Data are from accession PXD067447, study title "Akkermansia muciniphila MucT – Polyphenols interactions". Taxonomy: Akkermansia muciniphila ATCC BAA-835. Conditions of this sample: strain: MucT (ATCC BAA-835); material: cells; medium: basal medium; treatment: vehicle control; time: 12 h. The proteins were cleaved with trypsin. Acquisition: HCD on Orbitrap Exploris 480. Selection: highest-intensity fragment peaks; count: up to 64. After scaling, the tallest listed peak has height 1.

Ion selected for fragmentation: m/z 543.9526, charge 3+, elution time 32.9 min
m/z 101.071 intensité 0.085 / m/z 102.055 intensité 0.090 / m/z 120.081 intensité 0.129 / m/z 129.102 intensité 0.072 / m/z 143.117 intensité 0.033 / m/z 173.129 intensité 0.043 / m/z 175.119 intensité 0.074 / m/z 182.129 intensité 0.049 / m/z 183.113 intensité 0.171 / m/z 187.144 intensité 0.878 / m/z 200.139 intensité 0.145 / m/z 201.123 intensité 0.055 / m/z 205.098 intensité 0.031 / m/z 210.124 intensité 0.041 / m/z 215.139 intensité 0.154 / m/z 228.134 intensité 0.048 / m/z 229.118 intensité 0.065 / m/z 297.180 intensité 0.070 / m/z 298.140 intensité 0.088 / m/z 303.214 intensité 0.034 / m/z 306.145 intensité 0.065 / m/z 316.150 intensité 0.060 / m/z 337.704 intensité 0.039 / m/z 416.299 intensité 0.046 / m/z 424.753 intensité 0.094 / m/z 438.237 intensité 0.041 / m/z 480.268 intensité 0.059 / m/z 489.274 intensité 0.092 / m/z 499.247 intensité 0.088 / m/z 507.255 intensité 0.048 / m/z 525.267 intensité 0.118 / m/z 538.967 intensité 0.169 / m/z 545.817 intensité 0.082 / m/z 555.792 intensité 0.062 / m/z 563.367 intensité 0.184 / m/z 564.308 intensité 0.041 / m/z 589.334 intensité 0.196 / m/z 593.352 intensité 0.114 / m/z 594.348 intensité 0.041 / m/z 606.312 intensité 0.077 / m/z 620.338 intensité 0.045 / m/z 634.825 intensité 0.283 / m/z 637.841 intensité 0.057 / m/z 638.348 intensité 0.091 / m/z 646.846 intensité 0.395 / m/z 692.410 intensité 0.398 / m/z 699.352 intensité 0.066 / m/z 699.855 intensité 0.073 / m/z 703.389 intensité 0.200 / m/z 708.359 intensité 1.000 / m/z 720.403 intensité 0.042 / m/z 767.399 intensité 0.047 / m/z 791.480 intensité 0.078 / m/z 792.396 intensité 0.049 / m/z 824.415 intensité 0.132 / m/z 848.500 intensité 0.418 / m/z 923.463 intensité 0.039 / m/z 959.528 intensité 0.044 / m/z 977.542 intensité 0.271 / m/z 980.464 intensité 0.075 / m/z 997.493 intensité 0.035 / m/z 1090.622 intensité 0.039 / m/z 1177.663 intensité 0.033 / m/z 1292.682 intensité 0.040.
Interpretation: TIFGTLGMTDYRVR (confidence 99%)
Mods: none; Elemental formula: C72H116N20O21S; Calculated mass: 1628.8345 Da; Precursor error: +0.9 ppm; Intensity explained: 41%; Bonds covered: 7 of 13; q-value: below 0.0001; Protein match: Threonine--tRNA ligase (thrS, B2UMJ4); Position in protein: 392-405; Protein's organism: Akkermansia muciniphila; Measured neutral mass: 1628.836 Da; Order not fixed by the main ion series: T1-I2, G7-D10, Y11-V13
Assignments: 120.081 = F immonium, 175.119 = y1, 187.144 = a2, 205.098 = int. FG, 215.139 = b2, 297.180 = y4^2, 306.145 = int. FGT, 499.247 = y8^2, 555.792 = y9^2, 593.352 = y4, 606.312 = y10^2, 634.825 = y11^2, 699.352 = y12-18^2, 699.855 = y12-18^2 iso1, 708.359 = y12^2, 792.396 = y6-17, 980.464 = y8-17, 997.493 = y8